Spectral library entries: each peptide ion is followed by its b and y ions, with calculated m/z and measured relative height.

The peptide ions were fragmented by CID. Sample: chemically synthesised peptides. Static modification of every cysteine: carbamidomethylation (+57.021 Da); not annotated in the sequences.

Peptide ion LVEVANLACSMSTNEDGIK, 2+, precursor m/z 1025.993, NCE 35
BEGIN PEAKS
317.218; 3 [y3]
342.202; 3 [b3]
432.245; 9 [y4]
441.271; 3 [b4]
512.308; 9 [b5]
561.288; 9 [y5]
626.351; 6 [b6]
675.331; 26 [y6]
739.435; 20 [b7]
770.343; 6 [y14++]
776.378; 26 [y7]
805.861; 6 [y15++]
810.472; 29 [b8]
855.395; 9 [y16++]
863.411; 66 [y8]
919.917; 11 [y17++]
969.451; 6 [y18++]
970.503; 17 [b9]
994.451; 34 [y9]
1057.535; 17 [b10]
1081.483; 40 [y10]
1188.575; 20 [b11]
1241.514; 74 [y11]
1275.607; 11 [b12]
1312.551; 100 [y12]
1376.655; 9 [b13]
1425.635; 17 [y13]
1490.698; 6 [b14]
1539.678; 29 [y14]
1610.715; 17 [y15]
1619.740; 6 [b15]
1734.767; 6 [b16]
1904.873; 9 [b18]
END PEAKS

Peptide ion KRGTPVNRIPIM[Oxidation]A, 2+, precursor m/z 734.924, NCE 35
BEGIN PEAKS
237.090; 2 [y2]
285.203; 6 [b2]
447.227; 10 [y4]
455.272; 7 [b8++]
511.815; 8 [b9++]
540.325; 1 [b5]
560.311; 6 [y5]
592.826; 1 [y11++]
616.883; 4 [b11++]
639.394; 14 [b6]
670.877; 19 [y12++]
690.401; 100 [b12++]
716.412; 12 [y6]
753.437; 3 [b7]
830.455; 2 [y7]
909.538; 4 [b8]
929.524; 1 [y8]
1022.622; 4 [b9]
1026.576; 8 [y9]
1127.624; 4 [y10]
1184.646; 17 [y11]
1340.747; 3 [y12]
END PEAKS

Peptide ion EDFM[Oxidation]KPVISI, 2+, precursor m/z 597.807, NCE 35
BEGIN PEAKS
219.134; 33 [y2]
245.077; 5 [b2]
332.218; 8 [y3]
382.668; 2 [b6++]
392.145; 2 [b3]
402.238; 5 [y7++]
431.286; 4 [y4]
432.202; 2 [b7++]
475.773; 20 [y8++]
488.744; 15 [b8++]
528.339; 100 [y5]
532.260; 19 [b9++]
533.286; 14 [y9++]
539.181; 15 [b4]
656.434; 18 [y6]
667.276; 4 [b5]
764.328; 4 [b6]
803.470; 61 [y7]
863.397; 10 [b7]
950.538; 5 [y8]
976.481; 39 [b8]
1063.513; 3 [b9]
END PEAKS

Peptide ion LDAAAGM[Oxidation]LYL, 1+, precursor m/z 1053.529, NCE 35
BEGIN PEAKS
408.249; 2 [y3]
499.251; 1 [b6]
555.285; 4 [y4]
612.306; 6 [y5]
646.286; 22 [b7]
683.343; 12 [y6]
754.380; 7 [y7]
759.371; 52 [b8]
825.417; 11 [y8]
922.434; 100 [b9]
940.444; 1 [y9]
END PEAKS

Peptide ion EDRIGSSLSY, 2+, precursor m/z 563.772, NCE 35
BEGIN PEAKS
182.081; 40 [y1]
245.077; 1 [b2]
269.113; 91 [y2]
373.177; 1 [b7++]
382.197; 15 [y3]
401.178; 12 [b3]
429.719; 8 [b8++]
441.738; 6 [y8++]
469.229; 8 [y4]
473.235; 62 [b9++]
514.262; 19 [b4]
556.261; 4 [y5]
571.283; 6 [b5]
613.283; 17 [y6]
658.315; 14 [b6]
726.367; 8 [y7]
745.348; 14 [b7]
858.432; 100 [b8]
882.468; 5 [y8]
945.464; 59 [b9]
END PEAKS